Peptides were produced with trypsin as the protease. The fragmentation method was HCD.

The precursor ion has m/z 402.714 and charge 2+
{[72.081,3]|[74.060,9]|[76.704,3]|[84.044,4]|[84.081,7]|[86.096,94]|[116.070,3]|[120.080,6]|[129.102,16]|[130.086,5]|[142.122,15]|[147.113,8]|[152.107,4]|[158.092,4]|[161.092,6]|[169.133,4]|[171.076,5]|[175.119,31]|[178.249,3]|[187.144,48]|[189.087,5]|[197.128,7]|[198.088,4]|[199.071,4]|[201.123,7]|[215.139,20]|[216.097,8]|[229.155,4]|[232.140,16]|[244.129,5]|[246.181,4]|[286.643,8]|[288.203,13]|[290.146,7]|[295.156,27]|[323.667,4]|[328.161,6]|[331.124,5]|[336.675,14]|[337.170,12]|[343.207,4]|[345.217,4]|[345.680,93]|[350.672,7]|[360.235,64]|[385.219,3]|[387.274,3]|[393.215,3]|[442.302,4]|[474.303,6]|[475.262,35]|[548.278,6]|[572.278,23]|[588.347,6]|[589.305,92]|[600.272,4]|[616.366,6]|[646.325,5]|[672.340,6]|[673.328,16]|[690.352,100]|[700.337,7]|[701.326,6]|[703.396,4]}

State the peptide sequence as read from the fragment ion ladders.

Charge 2+ and m/z 402.714 put the neutral mass of the precursor at 803.413 Da.

For the y series, read from the C-terminus and start from water plus a proton (19.018):
y1 175.119: +156.101 = R
y2 288.203: +113.084 = L/I
y3 387.274: +99.071 = V
y4 474.303: +87.029 = S
y5 588.347: +114.044 = N
From the last y ion to the intact peptide (MH+): 216.07 = perhaps C + L/I, or D + T, or E + S (order unknown)

Putting the steps together: [216.07 Da]NSVLR. This is not a full sequence. I and L are not distinguished.

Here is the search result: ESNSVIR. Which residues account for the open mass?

216.07 Da is ES, whose residues add up to 216.075.
The peptide's calculated mass is 803.414 Da.

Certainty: 95%
Fragment assignments: 86.10 [immonium L/I]; 175.12 [y1]; 288.20 [y2]; 474.30 [y4]; 588.35 [y5]; 189.09 [a2]; 331.12 [b3]; 199.07 [b2-H2O]; 84.04 [immonium E-H2O]; 158.09 [y1-NH3]; 387.27 [y3]; 72.08 [immonium V]